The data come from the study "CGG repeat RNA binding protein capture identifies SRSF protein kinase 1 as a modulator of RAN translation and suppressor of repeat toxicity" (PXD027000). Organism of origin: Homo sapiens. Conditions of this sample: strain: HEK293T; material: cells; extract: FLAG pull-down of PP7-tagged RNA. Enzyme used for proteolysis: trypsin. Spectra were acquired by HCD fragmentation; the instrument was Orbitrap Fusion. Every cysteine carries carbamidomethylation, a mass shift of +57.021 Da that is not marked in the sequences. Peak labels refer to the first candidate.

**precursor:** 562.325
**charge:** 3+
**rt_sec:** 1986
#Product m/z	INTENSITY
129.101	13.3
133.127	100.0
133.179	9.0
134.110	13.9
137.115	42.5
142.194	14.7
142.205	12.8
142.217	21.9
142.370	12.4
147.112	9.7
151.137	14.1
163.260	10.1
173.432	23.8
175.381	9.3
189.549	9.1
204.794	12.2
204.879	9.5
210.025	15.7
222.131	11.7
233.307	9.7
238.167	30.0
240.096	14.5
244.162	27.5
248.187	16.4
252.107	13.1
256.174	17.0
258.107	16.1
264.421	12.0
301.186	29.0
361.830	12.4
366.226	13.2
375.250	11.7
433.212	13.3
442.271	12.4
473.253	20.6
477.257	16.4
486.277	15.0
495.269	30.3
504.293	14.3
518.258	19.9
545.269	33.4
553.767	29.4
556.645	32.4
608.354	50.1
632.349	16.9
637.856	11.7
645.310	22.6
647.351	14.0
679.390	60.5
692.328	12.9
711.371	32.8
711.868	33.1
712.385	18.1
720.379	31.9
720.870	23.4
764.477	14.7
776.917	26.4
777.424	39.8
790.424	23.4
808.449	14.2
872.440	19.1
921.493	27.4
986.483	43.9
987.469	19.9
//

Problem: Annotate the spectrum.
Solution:
151.137: y1
238.167: y2
366.226: y3
495.269: y4
608.354: y5
679.390: y6
921.493: y8
720.379: y12(2+)
776.917: y13(2+)
375.250: b3
632.349: b5
764.477: b6
133.127: y1-H2O
134.110: y1-NH3
477.257: y4-H2O
790.424: y7-NH3
647.351: y11-NH3(2+)
711.371: y12-H2O(2+)
711.868: y12-NH3(2+)
486.277: b4-NH3
556.645: prec-NH3(3+)
777.424: y13(2+) M+1

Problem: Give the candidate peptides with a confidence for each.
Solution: K(+4)IEQEK(+4)NQALEQSK(+4) 99%

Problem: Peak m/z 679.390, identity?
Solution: m/z 679.390 is y6: the last 6 residues (ALEQSK), charge 1+.

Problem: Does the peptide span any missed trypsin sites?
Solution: No site was missed.

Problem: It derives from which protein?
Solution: CWF19-like protein 2 (CWF19L2, Q2TBE0), residues 179 to 192.